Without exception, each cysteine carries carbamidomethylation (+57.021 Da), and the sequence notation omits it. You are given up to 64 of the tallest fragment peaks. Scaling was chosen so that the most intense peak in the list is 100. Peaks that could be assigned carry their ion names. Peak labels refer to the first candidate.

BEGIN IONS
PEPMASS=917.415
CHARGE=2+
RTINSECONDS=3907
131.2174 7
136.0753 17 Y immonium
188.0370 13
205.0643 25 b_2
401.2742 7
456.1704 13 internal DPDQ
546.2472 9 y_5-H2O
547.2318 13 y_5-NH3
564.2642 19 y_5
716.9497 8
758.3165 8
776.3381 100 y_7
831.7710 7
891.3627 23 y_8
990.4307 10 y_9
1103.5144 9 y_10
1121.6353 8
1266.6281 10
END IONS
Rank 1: GM[Oxidation]ISYYLVDPDQDSSK, 90%
Elemental formula: C79H120N18O30S; Matched intensity: 78%; Species: Streptococcus pneumoniae; Precursor neutral mass: 1832.815 Da; Stretches of unproven order: G1-M2, I3-Y6, P10-D11, Q12-K16

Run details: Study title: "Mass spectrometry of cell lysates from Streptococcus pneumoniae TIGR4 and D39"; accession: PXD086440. Species listed for the study: Streptococcus pneumoniae TIGR4 and Streptococcus pneumoniae D39. Recorded for this sample: strain: TIGR4; genotype: wild type; material: cell lysate; extract: size-exclusion fractions 4-5, >10 kDa, SDS-PAGE band. Digestion: trypsin. Data acquired on Q Exactive HF.